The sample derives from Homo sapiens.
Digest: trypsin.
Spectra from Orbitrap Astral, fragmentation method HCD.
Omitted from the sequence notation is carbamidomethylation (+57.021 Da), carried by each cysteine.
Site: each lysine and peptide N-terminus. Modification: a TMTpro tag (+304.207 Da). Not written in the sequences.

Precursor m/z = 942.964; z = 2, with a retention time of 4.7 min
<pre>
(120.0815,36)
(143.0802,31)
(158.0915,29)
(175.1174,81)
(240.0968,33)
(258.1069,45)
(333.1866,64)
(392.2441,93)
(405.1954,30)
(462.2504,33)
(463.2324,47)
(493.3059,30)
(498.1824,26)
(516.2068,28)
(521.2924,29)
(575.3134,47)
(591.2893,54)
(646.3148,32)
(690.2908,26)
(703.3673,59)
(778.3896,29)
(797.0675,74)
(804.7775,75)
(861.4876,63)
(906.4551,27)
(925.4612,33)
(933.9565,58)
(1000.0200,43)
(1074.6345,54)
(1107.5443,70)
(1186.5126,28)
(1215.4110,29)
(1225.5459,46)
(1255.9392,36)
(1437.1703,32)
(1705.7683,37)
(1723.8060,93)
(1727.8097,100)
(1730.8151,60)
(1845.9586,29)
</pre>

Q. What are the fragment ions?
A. 175.1174 = y1; 333.1866 = y3; 575.3134 = y5; 703.3673 = y6; 1107.5443 = y9; 392.2441 = b1; 521.2924 = b2; 778.3896 = b4; 925.4612 = b5; 158.0915 = y1-NH3; 933.9565 = precursor-H2O²⁺; 120.0815 = imm. F

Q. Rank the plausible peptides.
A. SEQEFQEQLESAR
Chance of being right: 99%